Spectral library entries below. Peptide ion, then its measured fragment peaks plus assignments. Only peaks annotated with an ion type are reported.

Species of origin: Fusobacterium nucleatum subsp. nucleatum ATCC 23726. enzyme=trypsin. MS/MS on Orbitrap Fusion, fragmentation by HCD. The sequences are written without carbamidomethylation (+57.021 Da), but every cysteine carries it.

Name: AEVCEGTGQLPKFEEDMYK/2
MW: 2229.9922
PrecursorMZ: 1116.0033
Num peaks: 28
173.092 15 a2
201.087 61 b2
300.156 22 b3
310.177 31 y2
344.158 5 int GTGQ
347.103 14 int CEG
373.224 7 int PKF
389.150 10 int EVC
441.217 19 y3
448.151 6 int CEGT
460.188 7 b4
502.268 8 int PKFE
521.187 5 int FEED
556.244 15 y4
631.310 8 int PKFEE
685.286 14 y5
746.334 34 int PKFEED
814.329 10 y6
821.893 6 y14²⁺
932.378 6 b9
961.397 23 y7
1045.471 7 b10
1089.492 7 y8
1168.536 8 y9-H2O
1186.545 100 y9
1299.629 17 y10
1484.708 15 y12
1642.783 9 y14
Certainty: 99%

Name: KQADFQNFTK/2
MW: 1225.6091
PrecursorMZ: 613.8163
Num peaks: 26
120.081 27 imm F
129.102 100 y1-H2O
130.086 21 y1-NH3
147.113 39 y1
239.151 11 b2-H2O
240.135 23 b2-NH3
248.161 16 y2
257.161 6 b2
328.199 5 b3
390.177 5 int FQN
395.229 12 y3
462.198 7 int QADF
492.248 4 y4-NH3
509.273 17 y4
540.760 5 b9²⁺
605.295 9 p-NH3²⁺
620.304 6 y5-NH3
637.332 6 y5
718.357 7 b6
784.400 15 y6
832.396 9 b7
899.426 9 y7
970.463 29 y8
1080.516 6 b9
1081.499 10 y9-NH3
1098.520 9 y9
Certainty: 90%

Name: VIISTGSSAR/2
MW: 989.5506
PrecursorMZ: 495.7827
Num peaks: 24
112.087 3 imm R-NH3
158.093 5 y1-NH3
173.129 6 int IS-CO
175.119 27 y1
183.113 3 int IS-H2O
185.165 95 a2
199.181 11 int II-CO
201.124 9 int IS
213.160 44 b2
227.176 3 int II
229.131 3 y2-NH3
280.644 4 y6-H2O²⁺
333.189 2 y3
403.195 3 y4-NH3
420.221 4 y4
460.217 3 y5-NH3
477.243 20 y5
578.291 27 y6
647.316 7 y7-H2O
648.299 4 y7-NH3
665.323 90 y7
760.398 9 y8-H2O
778.407 100 y8
891.491 5 y9
Certainty: 99%

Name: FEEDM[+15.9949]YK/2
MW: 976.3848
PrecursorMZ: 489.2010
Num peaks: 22
101.107 2 imm K
102.055 6 imm E
120.081 100 imm F
129.102 36 y1-H2O
130.086 18 y1-NH3
136.076 8 imm Y
147.113 36 y1
249.124 25 a2
277.119 5 b2
310.177 13 y2
374.102 4 int EDM[+15.9949]-H2O
392.114 5 int EDM[+15.9949]
393.215 7 y3-CH4SO
457.213 6 y3
508.243 7 y4-CH4SO
572.240 4 y4
637.285 14 y5-CH4SO
683.273 2 y5-H2O
701.283 6 y5
766.328 11 y6-CH4SO
812.317 2 y6-H2O
830.325 4 y6
Certainty: 99%

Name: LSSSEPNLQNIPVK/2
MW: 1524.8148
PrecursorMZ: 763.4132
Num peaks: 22
129.102 55 y1-H2O
130.086 25 y1-NH3
147.113 62 y1
173.129 20 a2
183.113 17 b2-H2O
201.124 27 b2
246.181 23 y2
270.145 22 b3-H2O
325.187 17 int PNL
343.234 87 y3
356.193 14 int NLQ
357.177 29 b4-H2O
453.246 21 int PNLQ
456.318 11 y4
511.804 18 y9²⁺
567.289 34 int PNLQN
570.361 13 y5
680.373 51 int PNLQNI
698.420 15 y6
811.504 13 y7
925.546 14 y8
1022.599 100 y9
Certainty: 99%

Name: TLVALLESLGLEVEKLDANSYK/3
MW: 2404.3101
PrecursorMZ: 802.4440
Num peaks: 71
157.134 5 int AL-CO
171.113 16 int VA
173.129 4 int SL-CO
185.129 8 int AL
185.165 2 int LV-CO
187.145 100 a2
197.129 3 b2-H2O
199.072 2 int ES-H2O
199.181 7 int LL-CO
201.124 4 int SL
213.160 3 int LV
215.139 73 b2
217.082 3 int ES
227.176 8 int LL
229.119 3 int EV
240.135 4 int EK-H2O
243.135 14 int LE
258.146 8 int EK
284.198 16 int LVA
296.197 4 b3-H2O
298.213 6 int ALL
300.156 8 int GLE
310.177 9 y2
312.156 11 int LES-H2O
314.208 28 b3
330.167 9 int LES
353.219 4 int EKL-H2O
356.219 3 int LLE
357.251 2 a4
367.235 11 b4-H2O
371.230 4 int EKL
385.246 18 b4
387.189 3 int ESLG
397.209 8 y3
397.282 3 int LVAL
399.226 2 int GLEV
413.241 4 int LGLE
427.256 4 int ALLE
443.251 3 int LLES
470.335 3 a5
480.319 6 b5-H2O
498.330 6 b5
511.253 6 y4
582.290 17 y5
648.329 3 y11²⁺
697.317 14 y6
733.382 10 y13²⁺
789.924 6 y14²⁺
792.391 3 y7-H2O
810.401 15 y7
833.441 10 y15²⁺
888.956 4 y16-H2O²⁺
897.962 9 y16²⁺
938.496 16 y8
954.504 8 y17²⁺
1011.046 4 y18²⁺
1046.563 3 y19²⁺
1049.528 3 y9-H2O
1050.522 4 y9-NH3
1067.538 21 y9
1149.579 3 y10-NH3
1166.607 18 y10
1277.639 4 y11-H2O
1295.650 21 y11
1408.734 8 y12
1447.744 3 y13-H2O
1448.735 4 y13-NH3
1465.755 25 y13
1578.836 5 y14
1665.871 6 y15
1794.916 3 y16
Certainty: 99%